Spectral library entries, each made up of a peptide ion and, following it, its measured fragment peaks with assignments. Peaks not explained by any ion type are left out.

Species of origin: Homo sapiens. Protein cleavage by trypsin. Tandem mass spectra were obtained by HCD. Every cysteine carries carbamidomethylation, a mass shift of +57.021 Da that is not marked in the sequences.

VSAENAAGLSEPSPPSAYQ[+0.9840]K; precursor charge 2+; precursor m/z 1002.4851
169.0964 / 0.08 b2-H2O; 186.0866 / 0.07 int. NA
240.1333 / 0.16 b3-H2O; 288.1180 / 0.07 int. SAE
315.1289 / 0.08 int. AEN; 387.1867 / 0.09 b4
439.2158 / 0.05 y3; 484.2029 / 0.07 b5-NH3
555.2374 / 0.08 b6-NH3; 694.3391 / 0.11 y6
773.3802 / 0.09 y7-H2O; 791.3900 / 1.00 y7
975.4744 / 0.43 y9; 1086.5065 / 0.09 y10-H2O
1104.5170 / 0.13 y10; 1191.5469 / 0.22 y11
1304.6277 / 0.08 y12; 1361.6646 / 0.14 y13
1432.6912 / 0.10 y14; 1503.7258 / 0.06 y15
Conf.: very strong

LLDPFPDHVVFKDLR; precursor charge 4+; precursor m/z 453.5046
110.0714 / 0.12 imm(H); 120.0808 / 1.00 imm(F)
175.1199 / 0.14 y1; 185.0920 / 0.18 int. DP-CO
199.1802 / 0.63 a2; 201.1231 / 0.16 int. LD-CO
213.0870 / 0.19 int. DP; 217.1337 / 0.35 int. PF-CO
227.1751 / 0.19 b2; 229.1186 / 0.15 int. LD
245.1297 / 0.14 int. PF; 288.2026 / 0.75 y2
342.2026 / 0.11 b3; 409.2265 / 0.09 y10^3+
449.2155 / 0.22 int. PDHV; 490.6028 / 0.19 y12^3+
507.2968 / 0.18 y8^2+; 564.8145 / 0.10 y9^2+
604.3333 / 0.09 y10-H2O^2+; 613.3369 / 0.75 y10^2+
678.3918 / 0.15 y5; 686.8711 / 0.19 y11^2+
687.3704 / 0.20 y11^2+ isotope; 735.3943 / 0.13 y12^2+
777.4644 / 0.25 y6; 876.5352 / 0.11 y7
Conf.: very strong

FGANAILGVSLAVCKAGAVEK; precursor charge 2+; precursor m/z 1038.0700
101.0714 / 0.13 int. GA-CO; 120.0809 / 0.57 imm(F)
129.0658 / 0.28 int. GA; 129.1025 / 1.00 y1-H2O
130.0862 / 0.26 y1-NH3; 147.1130 / 0.26 y1
201.1231 / 0.25 int. SL; 205.0962 / 0.25 b2
243.1080 / 0.26 int. GAN; 258.1457 / 0.13 y2-H2O
276.1343 / 0.26 b3; 289.1311 / 0.26 int. CK
299.1719 / 0.30 int. NAI; 314.1467 / 0.62 int. GANA
390.1747 / 0.38 b4; 444.1839 / 0.57 b5-NH3
461.2134 / 0.79 b5; 546.3004 / 0.30 a6
557.2687 / 0.27 b6-NH3; 574.3093 / 0.53 b6
702.4010 / 0.26 y7; 862.4344 / 0.40 y8
961.5028 / 0.14 y9; 1032.5420 / 0.26 y10
1232.6697 / 0.51 y12; 1388.7439 / 0.53 y14
1501.8265 / 0.34 b15
Conf.: very strong